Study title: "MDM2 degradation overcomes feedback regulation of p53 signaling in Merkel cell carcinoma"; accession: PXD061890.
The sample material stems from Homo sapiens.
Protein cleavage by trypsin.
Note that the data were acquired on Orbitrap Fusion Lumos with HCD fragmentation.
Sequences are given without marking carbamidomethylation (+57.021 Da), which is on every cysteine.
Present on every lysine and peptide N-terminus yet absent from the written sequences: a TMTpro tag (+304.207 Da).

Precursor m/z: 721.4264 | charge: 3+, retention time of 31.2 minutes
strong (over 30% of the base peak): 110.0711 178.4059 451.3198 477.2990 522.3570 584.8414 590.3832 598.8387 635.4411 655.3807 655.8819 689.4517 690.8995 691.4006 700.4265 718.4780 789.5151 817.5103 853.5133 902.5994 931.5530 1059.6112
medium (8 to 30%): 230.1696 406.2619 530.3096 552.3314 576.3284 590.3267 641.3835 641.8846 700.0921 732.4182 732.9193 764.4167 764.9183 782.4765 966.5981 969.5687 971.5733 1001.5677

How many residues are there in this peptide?
A total of 14 residues.

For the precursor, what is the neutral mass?
Take the m/z, subtract 1.00728, multiply what remains by 3, and you get 2161.257 Da.

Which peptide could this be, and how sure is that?
TAIVQNQHLAM[+15.9949]LAK - confident

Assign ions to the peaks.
{"y1": 451.3198, "y2": 522.3570, "y3": 635.4411, "y4": 782.4765, "y5": 853.5133, "y6": 966.5981, "y7²⁺": 552.3314, "b1": 406.2619, "b2": 477.2990, "b3": 590.3832, "b4": 689.4517, "b5": 817.5103, "b6": 931.5530, "b7": 1059.6112, "b8²⁺": 598.8387, "b9²⁺": 655.3807, "b10²⁺": 690.8995, "b11²⁺": 764.4167, "y4-CH4SO": 718.4780, "y6-CH4SO": 902.5994, "b8-NH3²⁺": 590.3267, "a5": 789.5151, "prec-CH4SO³⁺": 700.0921, "imm H": 110.0711, "b9²⁺ iso1": 655.8819, "b10²⁺ iso1": 691.4006, "b11²⁺ iso1": 764.9183}

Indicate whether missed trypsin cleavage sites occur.
It has none.

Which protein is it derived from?
Ribonuclease 3 (DROSHA, Q9NRR4), residues 1001 to 1014.